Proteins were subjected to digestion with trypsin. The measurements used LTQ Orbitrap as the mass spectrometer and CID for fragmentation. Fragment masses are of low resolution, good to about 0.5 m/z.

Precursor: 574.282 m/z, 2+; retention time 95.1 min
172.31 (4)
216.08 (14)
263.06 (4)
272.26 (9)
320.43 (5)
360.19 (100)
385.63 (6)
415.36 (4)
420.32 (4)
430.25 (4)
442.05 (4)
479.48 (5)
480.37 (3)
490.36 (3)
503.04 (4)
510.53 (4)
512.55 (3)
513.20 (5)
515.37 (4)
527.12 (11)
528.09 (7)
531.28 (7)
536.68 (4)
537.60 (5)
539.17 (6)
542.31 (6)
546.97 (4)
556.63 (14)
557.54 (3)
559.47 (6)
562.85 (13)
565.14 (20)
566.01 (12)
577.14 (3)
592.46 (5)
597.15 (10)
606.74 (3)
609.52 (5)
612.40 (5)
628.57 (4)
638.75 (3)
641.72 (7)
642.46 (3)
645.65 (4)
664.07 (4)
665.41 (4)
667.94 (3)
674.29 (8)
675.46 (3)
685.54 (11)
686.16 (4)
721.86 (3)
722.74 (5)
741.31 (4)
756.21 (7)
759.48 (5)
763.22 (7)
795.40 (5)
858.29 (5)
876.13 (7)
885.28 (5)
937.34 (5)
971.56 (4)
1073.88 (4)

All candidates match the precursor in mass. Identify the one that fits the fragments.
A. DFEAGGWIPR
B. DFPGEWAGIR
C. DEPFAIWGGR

A fits best.

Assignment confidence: secure
Labelled peaks:
565.14,precursor-H2O^2
685.54,y6
272.26,y2
763.22,b7
858.29,b8-H2O
263.06,b2
577.14,b6